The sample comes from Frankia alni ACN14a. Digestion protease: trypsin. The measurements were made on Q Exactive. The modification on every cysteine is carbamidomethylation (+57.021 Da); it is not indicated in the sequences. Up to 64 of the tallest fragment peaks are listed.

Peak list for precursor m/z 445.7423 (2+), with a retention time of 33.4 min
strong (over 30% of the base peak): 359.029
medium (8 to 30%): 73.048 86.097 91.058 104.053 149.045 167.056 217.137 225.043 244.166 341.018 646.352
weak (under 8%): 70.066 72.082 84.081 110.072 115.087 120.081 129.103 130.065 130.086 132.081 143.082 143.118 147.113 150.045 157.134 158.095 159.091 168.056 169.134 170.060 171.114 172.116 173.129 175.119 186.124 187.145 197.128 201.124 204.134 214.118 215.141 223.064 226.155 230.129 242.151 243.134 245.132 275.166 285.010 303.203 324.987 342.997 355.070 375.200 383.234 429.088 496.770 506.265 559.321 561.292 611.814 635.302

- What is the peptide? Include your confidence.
  * MLSLAAER (98%)

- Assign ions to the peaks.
  imm L/I = 86.097 | imm M = 104.053 | y1-17 = 158.095 | y1 = 175.119 | a2 = 217.137 | b2 = 245.132 | y3 = 375.200 | y5 = 559.321 | y6 = 646.352